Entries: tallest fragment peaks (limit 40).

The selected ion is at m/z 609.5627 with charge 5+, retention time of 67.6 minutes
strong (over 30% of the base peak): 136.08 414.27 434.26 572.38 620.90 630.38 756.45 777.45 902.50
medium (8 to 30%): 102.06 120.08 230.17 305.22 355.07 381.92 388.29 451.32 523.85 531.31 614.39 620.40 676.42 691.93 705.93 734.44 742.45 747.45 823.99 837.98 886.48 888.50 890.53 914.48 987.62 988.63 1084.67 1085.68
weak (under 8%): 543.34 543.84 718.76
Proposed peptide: [TMTpro]-EPVFIPRPGITYEPPK[TMTpro]YK[TMTpro] (confidence 0.99)
Modified residues: a TMTpro tag on the N-terminus, a TMTpro tag on K16 and a TMTpro tag on K18 | Elemental formula: C127[13C]21H230N26[15N]6O35 | Theoretical neutral mass: 3042.7728 Da | Intensity explained: 77% | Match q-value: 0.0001 | Taxon: Mus musculus | Precursor neutral mass: 3042.777 Da | Residues the ladder does not order: P6-I10
Marked peaks:
102.06  Imm-E
120.08  Imm-F
136.08  Imm-Y
305.22  cleaved tag
381.92  y4+++
414.27  y5+++
434.26  b1
451.32  y1
523.85  y3++
531.31  b2
572.38  y4++
614.39  y2
620.90  y5++
630.38  b3
676.42  y6-H2O++
705.93  b10++
718.76  y13+++
747.45  b11-H2O++
756.45  b11++
777.45  b4
837.98  b12++
890.53  b5
902.50  b13++

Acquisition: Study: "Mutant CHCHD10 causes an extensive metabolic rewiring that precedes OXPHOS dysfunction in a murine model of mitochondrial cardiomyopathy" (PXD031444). The sample derives from Mus musculus. Sample details: material: heart. Protein cleavage by trypsin. Instrument: Orbitrap Fusion Lumos (fragmentation by HCD).